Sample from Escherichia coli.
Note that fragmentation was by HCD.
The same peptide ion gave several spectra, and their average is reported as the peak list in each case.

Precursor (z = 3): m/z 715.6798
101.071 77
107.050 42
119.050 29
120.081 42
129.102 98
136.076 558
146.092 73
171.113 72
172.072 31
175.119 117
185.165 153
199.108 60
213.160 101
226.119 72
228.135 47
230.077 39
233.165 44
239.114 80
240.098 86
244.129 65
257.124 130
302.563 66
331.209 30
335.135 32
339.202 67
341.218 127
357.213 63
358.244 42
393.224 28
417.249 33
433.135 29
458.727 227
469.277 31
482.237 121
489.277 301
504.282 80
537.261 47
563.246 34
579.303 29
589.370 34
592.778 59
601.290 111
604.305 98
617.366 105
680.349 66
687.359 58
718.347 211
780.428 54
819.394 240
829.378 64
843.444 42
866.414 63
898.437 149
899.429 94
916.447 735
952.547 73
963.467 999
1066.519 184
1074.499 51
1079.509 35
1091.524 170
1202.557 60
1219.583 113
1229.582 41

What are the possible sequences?
1) DKLFIYGNDYPTNDGTGVR (99%)

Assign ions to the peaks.
916.447 -> y9, 136.076 -> imm(Y), 489.277 -> y5, 819.394 -> y8, 458.727 -> y9²⁺, 718.347 -> y7, 1066.519 -> b9, 898.437 -> y9-H2O, 175.119 -> y1, 617.366 -> b5, 604.305 -> y6, 899.429 -> y9-NH3, 504.282 -> b4, 171.113 -> PT-CO internal, 226.119 -> b2-H2O, 339.202 -> b3-H2O, 244.129 -> b2, 357.213 -> b3, 199.108 -> PT internal, 780.428 -> b6, 120.081 -> imm(F), 1229.582 -> b10, 230.077 -> ND internal, 1079.509 -> y10, 589.370 -> a5, 335.135 -> YGN internal, 172.072 -> GN internal, 331.209 -> y3

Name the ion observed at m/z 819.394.
It is y8 at m/z 819.394: the last 8 residues (TNDGTGVR), charge 1+.